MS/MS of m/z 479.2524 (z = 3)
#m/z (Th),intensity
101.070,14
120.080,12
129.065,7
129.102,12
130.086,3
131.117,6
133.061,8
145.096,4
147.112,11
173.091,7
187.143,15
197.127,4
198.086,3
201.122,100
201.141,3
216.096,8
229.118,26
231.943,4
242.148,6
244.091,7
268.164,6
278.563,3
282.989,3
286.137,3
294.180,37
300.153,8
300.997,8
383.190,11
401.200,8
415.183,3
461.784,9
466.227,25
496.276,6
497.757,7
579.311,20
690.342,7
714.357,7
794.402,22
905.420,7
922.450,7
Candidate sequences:
1. DLATLQSQIGDFK: very strong, 99%
Molecular formula: C63H102N16O22
Calculated mass: 1434.7355 Da
Precursor error: -0.1 ppm
Cleavages seen: 9 of 12
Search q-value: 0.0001
Protein's organism: Saccharomyces cerevisiae
Neutral mass: 1434.735 Da
What each peak is: immonium Q = 101.070, immonium F = 120.080, y1-H2O = 129.102, y1-NH3 = 130.086, internal-AT-CO = 145.096, y1 = 147.112, internal-AT = 173.091, internal-QS-H2O = 198.086, a2 = 201.122, internal-QS = 216.096, b2 = 229.118, internal-LQ = 242.148, internal-IGD = 286.137, y2 = 294.180, b3 = 300.153, b4-H2O = 383.190, b4 = 401.200, y4 = 466.227, b5-H2O = 496.276, y5 = 579.311, y6-NH3 = 690.342, y7 = 794.402, y8 = 922.450

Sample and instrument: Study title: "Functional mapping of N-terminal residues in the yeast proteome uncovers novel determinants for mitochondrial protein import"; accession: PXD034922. Sampled organism(s): Saccharomyces cerevisiae. The enzyme used for digestion was trypsin. The mass spectrometer used was Q Exactive, with HCD as the fragmentation method.